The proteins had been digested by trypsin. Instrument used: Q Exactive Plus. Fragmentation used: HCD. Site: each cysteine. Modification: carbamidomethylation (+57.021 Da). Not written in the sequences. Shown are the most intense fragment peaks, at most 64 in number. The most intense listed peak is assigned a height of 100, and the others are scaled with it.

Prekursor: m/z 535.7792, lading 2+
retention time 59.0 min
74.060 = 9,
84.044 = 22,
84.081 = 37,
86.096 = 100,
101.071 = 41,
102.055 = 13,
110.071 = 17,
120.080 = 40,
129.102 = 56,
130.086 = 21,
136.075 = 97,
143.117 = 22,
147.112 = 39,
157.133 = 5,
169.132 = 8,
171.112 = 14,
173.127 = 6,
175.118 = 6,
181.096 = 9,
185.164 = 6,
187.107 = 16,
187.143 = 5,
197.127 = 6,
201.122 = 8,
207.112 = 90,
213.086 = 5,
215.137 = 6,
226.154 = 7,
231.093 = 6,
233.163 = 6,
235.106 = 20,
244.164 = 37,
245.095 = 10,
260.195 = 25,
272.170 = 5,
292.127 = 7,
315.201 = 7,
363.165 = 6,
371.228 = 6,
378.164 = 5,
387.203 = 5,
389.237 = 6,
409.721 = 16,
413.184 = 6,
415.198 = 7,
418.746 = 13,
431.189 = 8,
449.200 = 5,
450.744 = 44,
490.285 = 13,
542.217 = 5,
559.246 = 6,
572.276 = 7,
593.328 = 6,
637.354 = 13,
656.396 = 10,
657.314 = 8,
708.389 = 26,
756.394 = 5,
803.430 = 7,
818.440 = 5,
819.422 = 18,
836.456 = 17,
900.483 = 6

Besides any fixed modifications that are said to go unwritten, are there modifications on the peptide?
No, nothing to report.

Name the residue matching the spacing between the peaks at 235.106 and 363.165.
The gap comes to 128.059. The residue that fits is glutamine (Q), residue mass 128.059.

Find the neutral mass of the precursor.
That works out to 1069.544 Da: (m/z − 1.00728) × 2.

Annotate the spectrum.
74.060 = imm T; 84.044 = imm E-H2O; 84.081 = imm K-NH3; 86.096 = imm L/I; 101.071 = imm Q; 102.055 = imm E; 120.080 = imm F; 129.102 = y1-H2O; 130.086 = y1-NH3; 136.075 = imm Y; 147.112 = y1; 207.112 = a2; 235.106 = b2; 260.195 = y2; 292.127 = internal YQ; 363.165 = b3; 371.228 = y3-H2O; 378.164 = internal FTE; 389.237 = y3; 409.721 = y7-H2O(2+); 449.200 = internal AFTE; 490.285 = y4; 637.354 = y5; 708.389 = y6; 818.440 = y7-H2O; 819.422 = y7-NH3

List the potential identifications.
1. AYQAFTEIK (confidence 0.99)

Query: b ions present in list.
b2 and b3.